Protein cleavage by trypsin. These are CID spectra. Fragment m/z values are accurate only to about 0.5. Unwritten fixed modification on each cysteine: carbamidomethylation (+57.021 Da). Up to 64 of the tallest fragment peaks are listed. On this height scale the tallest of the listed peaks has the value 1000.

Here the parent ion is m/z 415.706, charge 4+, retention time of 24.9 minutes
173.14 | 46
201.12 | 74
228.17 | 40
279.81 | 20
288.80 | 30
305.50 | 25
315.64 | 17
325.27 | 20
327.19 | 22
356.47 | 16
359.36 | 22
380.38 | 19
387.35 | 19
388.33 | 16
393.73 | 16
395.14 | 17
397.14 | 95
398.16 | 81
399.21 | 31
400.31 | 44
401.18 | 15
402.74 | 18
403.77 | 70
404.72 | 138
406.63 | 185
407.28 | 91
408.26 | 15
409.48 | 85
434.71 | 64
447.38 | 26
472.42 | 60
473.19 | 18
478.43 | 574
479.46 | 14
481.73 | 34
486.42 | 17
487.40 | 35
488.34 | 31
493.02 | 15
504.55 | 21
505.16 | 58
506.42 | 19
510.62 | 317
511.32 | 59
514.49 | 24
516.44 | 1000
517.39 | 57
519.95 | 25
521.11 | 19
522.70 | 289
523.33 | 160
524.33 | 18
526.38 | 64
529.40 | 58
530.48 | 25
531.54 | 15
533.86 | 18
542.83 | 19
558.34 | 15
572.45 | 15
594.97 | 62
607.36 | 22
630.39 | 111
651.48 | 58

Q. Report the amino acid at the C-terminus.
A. That is lysine (K).

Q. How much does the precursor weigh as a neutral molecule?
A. It is 1658.795 Da, since (m/z − 1.00728) × 4 gives that value.

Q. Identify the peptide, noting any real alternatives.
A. INMLHGSDSEETAKK
P(correct): 99%

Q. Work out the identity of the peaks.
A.
228.17: b(2)
397.14: y(11)^3 or y(7)^2
447.38: y(4)
478.43: b(9)^2 or y(13)^3
516.44: y(14)^3
526.38: y(10)^2
594.97: y(11)^2
607.36: b(11)^2
651.48: y(12)^2